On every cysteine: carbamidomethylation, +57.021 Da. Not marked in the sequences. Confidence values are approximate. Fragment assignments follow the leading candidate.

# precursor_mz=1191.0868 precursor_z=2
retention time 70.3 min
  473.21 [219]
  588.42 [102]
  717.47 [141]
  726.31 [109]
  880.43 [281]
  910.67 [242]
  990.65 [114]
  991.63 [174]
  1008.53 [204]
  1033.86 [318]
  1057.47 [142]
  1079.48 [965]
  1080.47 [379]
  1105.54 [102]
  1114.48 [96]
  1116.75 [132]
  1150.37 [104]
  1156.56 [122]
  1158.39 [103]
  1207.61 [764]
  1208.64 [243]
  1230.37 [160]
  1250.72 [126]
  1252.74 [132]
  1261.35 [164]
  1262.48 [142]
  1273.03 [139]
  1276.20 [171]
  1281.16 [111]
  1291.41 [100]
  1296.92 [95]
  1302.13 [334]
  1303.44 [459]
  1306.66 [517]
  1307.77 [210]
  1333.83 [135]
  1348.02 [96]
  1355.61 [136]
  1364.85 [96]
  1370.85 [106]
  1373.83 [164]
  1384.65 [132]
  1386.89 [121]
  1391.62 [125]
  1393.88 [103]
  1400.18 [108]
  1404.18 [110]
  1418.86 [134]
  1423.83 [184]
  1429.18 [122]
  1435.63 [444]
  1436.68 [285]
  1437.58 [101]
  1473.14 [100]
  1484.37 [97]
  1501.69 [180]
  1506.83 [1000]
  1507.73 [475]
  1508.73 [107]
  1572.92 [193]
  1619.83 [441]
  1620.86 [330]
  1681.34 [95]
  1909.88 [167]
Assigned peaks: 473.21 y4; 588.42 y5; 717.47 y6; 880.43 y7; 910.67 y16++; 1008.53 y8; 1033.86 y18++; 1057.47 b10-H2O; 1079.48 y9; 1080.47 y9 13C; 1156.56 b11-H2O; 1207.61 y10; 1208.64 y10 13C; 1306.66 y11; 1307.77 y11 13C; 1355.61 b13-H2O; 1373.83 b13; 1435.63 y12; 1436.68 y12 13C; 1501.69 b14; 1506.83 y13; 1507.73 y13 13C; 1619.83 y14; 1620.86 y14 13C
Peptide call: SLDMDSIIAEVKAQYEDIANR
Assignment confidence: very strong, 99%
Not ruled out: nothing close
Modified residues: none
Theoretical neutral mass: 2380.1580 Da
Bonds covered: 13 of 20
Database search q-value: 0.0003
Protein: Keratin, type II cytoskeletal 8 (KRT8, P05787)
Species: Homo sapiens
Measured neutral mass: 2380.159 Da

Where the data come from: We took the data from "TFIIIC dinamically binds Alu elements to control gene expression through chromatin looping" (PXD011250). The sample comes from Homo sapiens. The study examines how the RNA polymerase III factor TFIIIC binds Alu elements and shapes long-range chromatin contacts that control cell-cycle gene expression, notably during serum starvation. Chromatin immunoprecipitation of the TFIIIC subunit GTF3C2 (with rabbit IgG as control) from human breast cancer cells was followed by mass spectrometry to identify co-bound proteins. Conditions of this sample: extract: chromatin immunoprecipitation, on-bead tryptic digest. Protein digestion was performed with trypsin. MS2 spectra: CID, acquired on LTQ Orbitrap Velos. Fragment masses are of low resolution, good to about 0.5 m/z.